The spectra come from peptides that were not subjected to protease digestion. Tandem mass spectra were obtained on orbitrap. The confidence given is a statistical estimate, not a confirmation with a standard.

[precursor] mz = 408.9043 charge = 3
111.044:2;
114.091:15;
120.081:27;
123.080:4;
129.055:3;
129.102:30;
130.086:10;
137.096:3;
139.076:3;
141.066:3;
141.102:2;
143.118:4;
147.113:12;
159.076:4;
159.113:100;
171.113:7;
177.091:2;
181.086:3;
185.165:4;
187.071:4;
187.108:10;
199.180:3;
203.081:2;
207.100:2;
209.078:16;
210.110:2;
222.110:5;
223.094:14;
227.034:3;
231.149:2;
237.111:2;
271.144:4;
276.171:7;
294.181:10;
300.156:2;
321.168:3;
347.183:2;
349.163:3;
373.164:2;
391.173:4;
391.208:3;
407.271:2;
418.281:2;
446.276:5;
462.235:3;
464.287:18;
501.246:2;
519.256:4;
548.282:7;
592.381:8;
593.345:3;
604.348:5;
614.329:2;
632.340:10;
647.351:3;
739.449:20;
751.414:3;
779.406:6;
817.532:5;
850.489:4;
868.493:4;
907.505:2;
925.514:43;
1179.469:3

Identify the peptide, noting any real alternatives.
SVIGEFKGLFK
Match confidence: very strong, 99%

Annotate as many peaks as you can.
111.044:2 unknown;
114.091:15 unknown;
120.081:27 imm. F;
123.080:4 unknown;
129.055:3 unknown;
129.102:30 y1-18;
130.086:10 y1-17;
137.096:3 unknown;
139.076:3 unknown;
141.066:3 unknown;
141.102:2 unknown;
143.118:4 internal IG-28;
147.113:12 y1;
159.076:4 internal GE-28;
159.113:100 a2;
171.113:7 internal IG;
177.091:2 unknown;
181.086:3 unknown;
185.165:4 unknown;
187.071:4 internal GE;
187.108:10 b2;
199.180:3 unknown;
203.081:2 unknown;
207.100:2 unknown;
209.078:16 unknown;
210.110:2 unknown;
222.110:5 unknown;
223.094:14 unknown;
227.034:3 unknown;
231.149:2 unknown;
237.111:2 unknown;
271.144:4 unknown;
276.171:7 y2-18;
294.181:10 y2;
300.156:2 internal IGE;
321.168:3 unknown;
347.183:2 unknown;
349.163:3 unknown;
373.164:2 unknown;
391.173:4 unknown;
391.208:3 unknown;
407.271:2 unknown;
418.281:2 unknown;
446.276:5 y4-18;
462.235:3 internal GEFK;
464.287:18 y4;
501.246:2 unknown;
519.256:4 unknown;
548.282:7 unknown;
592.381:8 y5;
593.345:3 unknown;
604.348:5 unknown;
614.329:2 unknown;
632.340:10 unknown;
647.351:3 unknown;
739.449:20 y6;
751.414:3 unknown;
779.406:6 unknown;
817.532:5 unknown;
850.489:4 y7-18;
868.493:4 y7;
907.505:2 y8-18;
925.514:43 y8;
1179.469:3 unknown

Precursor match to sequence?
Taking 408.9044 as the calculated m/z, the error equals -0.3 ppm.